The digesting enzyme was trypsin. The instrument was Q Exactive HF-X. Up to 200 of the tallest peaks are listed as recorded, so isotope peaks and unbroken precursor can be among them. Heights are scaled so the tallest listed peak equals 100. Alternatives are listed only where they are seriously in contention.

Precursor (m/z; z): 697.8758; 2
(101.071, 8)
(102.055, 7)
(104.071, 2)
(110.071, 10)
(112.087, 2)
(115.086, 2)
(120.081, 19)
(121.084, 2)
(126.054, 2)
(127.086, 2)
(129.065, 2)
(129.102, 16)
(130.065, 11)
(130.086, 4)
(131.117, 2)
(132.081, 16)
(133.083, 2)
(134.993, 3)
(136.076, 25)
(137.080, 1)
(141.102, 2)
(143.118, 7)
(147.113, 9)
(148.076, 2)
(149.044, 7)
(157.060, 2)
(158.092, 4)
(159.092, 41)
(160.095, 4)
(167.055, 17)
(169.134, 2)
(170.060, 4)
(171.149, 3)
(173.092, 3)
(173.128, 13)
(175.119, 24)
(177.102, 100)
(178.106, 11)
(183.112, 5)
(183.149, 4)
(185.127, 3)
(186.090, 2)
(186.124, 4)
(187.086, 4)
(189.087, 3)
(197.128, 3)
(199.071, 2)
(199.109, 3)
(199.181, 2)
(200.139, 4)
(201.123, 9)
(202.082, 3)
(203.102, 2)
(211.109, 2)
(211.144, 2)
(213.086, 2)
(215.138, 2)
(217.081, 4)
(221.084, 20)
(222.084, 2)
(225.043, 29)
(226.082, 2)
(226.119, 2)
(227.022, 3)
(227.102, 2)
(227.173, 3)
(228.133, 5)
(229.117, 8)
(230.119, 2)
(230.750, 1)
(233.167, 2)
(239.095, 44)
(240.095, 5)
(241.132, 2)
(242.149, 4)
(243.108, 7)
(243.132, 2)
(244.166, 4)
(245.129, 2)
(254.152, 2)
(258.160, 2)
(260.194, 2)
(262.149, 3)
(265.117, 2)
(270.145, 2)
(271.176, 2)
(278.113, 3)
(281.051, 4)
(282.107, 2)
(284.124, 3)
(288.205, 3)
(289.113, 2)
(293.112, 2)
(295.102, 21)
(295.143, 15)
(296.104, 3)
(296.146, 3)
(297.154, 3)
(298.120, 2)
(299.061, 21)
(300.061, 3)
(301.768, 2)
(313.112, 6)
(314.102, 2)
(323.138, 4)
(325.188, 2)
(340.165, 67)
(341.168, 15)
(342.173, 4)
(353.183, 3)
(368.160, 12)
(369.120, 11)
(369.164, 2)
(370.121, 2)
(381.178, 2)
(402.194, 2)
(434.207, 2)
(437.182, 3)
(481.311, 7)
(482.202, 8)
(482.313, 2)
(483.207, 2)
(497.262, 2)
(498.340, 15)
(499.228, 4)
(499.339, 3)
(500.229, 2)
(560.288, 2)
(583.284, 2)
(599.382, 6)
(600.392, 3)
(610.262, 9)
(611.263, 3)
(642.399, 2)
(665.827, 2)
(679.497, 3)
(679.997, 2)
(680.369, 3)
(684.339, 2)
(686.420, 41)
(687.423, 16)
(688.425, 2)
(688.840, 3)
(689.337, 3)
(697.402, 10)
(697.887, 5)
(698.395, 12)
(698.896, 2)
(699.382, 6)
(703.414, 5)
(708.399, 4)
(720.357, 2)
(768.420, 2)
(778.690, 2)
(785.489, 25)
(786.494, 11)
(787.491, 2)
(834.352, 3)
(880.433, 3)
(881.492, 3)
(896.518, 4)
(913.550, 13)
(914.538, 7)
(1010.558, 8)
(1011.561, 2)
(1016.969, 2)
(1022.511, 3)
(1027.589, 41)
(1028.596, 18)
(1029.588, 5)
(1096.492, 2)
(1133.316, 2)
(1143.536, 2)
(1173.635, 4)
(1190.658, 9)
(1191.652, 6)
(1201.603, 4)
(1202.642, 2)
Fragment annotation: y1+ = 175.12 | y2+ = 288.21 | y4+ = 498.34 | y5+ = 599.38 | y6+ = 686.42 | y7+ = 785.49 | y8+ = 913.55 | y9+ = 1027.59 | y10+ = 1190.66 | b2+ = 368.16 | b3+ = 482.20 | b4+ = 610.26 | y1-NH3+ = 158.09 | y2-NH3+ = 271.18 | y4-NH3+ = 481.31 | y8-NH3+ = 896.52 | y9-NH3+ = 1010.56 | y10-NH3+ = 1173.64 | a1+ = 177.10 | a2+ = 340.17 | PL-CO internal = 183.15 | ST internal = 189.09 | TP internal = 199.11 | LL-CO internal = 199.18 | QV-CO internal = 200.14 | PL internal = 211.14 | LL internal = 227.17 | QV internal = 228.13 | NQ internal = 243.11 | YN internal = 278.11 | immonium Q = 101.07 | immonium R-NH3 = 112.09 | immonium F = 120.08 | immonium Y = 136.08 | immonium F isotope = 121.08 | immonium Y isotope = 137.08 | a1+ isotope = 178.11 | a2+ isotope = 341.17 | a2+ 2nd isotope = 342.17 | b2+ isotope = 369.16 | y4-NH3+ isotope = 482.31 | b3+ isotope = 483.21 | y4+ isotope = 499.34 | b4+ isotope = 611.26 | y6+ isotope = 687.42 | y6+ 2nd isotope = 688.43 | y7+ isotope = 786.49 | y7+ 2nd isotope = 787.49 | y9-NH3+ isotope = 1011.56 | y9+ isotope = 1028.60 | y10+ isotope = 1191.65
Candidates: {"(+57.02)-FYNQVSTPLLR": "fairly high, 85%", "other": "very low, 15%"}
Modifications: carbamidomethylation on the N-terminus; Chemical formula: C64H99N17O18; Precursor mass error: +1.2 ppm; Backbone bonds with an ion: 9 of 10; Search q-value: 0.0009; Observed mass: 1393.737 Da